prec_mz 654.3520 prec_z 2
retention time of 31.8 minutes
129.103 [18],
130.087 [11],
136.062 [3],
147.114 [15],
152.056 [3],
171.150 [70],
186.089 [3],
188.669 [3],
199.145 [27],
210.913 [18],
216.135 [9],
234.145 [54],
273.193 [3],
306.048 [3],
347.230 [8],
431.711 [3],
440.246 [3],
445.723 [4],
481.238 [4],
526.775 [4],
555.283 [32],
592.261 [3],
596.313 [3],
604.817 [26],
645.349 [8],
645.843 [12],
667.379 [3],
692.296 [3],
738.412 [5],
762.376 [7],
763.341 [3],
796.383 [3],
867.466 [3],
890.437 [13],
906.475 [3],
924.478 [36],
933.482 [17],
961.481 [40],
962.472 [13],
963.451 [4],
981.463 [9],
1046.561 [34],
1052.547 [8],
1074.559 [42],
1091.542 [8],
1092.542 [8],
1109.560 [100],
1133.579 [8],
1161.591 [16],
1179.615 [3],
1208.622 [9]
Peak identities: -
Possible identities: unassigned

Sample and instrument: In terms of species, the sample is from Brucella abortus. The sample: strain: 104-M; material: cells. Digestion enzyme: trypsin. Spectrometer: Q Exactive.